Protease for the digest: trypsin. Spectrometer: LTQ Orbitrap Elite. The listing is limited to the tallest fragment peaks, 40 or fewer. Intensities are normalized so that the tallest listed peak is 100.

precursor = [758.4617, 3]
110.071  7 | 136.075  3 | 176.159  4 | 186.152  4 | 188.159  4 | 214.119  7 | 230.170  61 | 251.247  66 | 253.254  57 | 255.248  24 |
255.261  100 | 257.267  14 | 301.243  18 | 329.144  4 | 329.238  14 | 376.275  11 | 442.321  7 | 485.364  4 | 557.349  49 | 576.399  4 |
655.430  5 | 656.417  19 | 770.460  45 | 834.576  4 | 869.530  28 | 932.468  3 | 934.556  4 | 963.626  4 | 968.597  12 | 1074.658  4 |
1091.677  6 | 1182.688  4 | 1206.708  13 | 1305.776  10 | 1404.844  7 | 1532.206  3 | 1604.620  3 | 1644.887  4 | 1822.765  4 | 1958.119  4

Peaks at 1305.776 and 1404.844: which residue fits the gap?
Gap 99.068: valine (V), residue mass 99.068.

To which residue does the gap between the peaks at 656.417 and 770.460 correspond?
The spacing comes out at 114.043. That corresponds to asparagine (N), residue mass 114.043.

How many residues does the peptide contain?
Its length is 14 residues.

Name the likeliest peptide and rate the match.
#1 (+229.16)-VLDVNVVVDQETK(+229.16)K(+229.16) (confidence 99%)

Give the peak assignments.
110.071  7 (?) | 136.075  3 (?) | 176.159  4 (?) | 186.152  4 (?) | 188.159  4 (?) | 214.119  7 (?) | 230.170  61 (intact tag) | 251.247  66 (?) | 253.254  57 (?) | 255.248  24 (?) |
255.261  100 (?) | 257.267  14 (?) | 301.243  18 (a1) | 329.144  4 (int DVN) | 329.238  14 (b1) | 376.275  11 (y1) | 442.321  7 (b2) | 485.364  4 (?) | 557.349  49 (b3) | 576.399  4 (?) |
655.430  5 (?) | 656.417  19 (b4) | 770.460  45 (b5) | 834.576  4 (y3) | 869.530  28 (b6) | 932.468  3 (?) | 934.556  4 (?) | 963.626  4 (y4) | 968.597  12 (b7) | 1074.658  4 (y5-NH3) |
1091.677  6 (y5) | 1182.688  4 (b9) | 1206.708  13 (y6) | 1305.776  10 (y7) | 1404.844  7 (y8) | 1532.206  3 (?) | 1604.620  3 (?) | 1644.887  4 (?) | 1822.765  4 (?) | 1958.119  4 (?)

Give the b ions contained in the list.
b1, b2, b3, b4, b5, b6, b7 and b9.

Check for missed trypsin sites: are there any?
Missed after K13; count 1.